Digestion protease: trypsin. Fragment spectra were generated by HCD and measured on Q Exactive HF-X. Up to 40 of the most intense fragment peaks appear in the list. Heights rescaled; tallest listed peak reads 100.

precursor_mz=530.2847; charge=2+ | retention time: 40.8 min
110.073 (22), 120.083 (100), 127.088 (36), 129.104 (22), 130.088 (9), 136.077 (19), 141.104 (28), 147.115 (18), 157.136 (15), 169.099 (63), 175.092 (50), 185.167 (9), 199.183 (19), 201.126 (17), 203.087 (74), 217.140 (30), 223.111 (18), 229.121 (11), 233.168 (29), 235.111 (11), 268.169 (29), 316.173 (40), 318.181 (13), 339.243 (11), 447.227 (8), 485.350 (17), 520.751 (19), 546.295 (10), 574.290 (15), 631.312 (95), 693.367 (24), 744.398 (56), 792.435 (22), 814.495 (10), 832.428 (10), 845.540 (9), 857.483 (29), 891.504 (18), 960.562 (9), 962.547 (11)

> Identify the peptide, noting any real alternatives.
AMLLGGGPTDK 99%

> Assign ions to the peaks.
y1-H2O+ 129.104
y1-NH3+ 130.088
y1+ 147.115
a2+ 175.092
b2+ 203.087
b3+ 316.173
y6+ 574.290
y7+ 631.312
y8+ 744.398
y9+ 857.483

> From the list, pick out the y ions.
y1, y6, y7, y8 and y9.

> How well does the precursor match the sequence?
The mass error is +11.1 ppm, as the calculated m/z is 530.2788.

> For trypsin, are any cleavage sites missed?
Zero.

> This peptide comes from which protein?
2-succinylbenzoate--CoA ligase (menE, A0AB35FVK8, Leuconostoc gelidum), residues 253 to 263 (other genes whose proteins hold it: 1).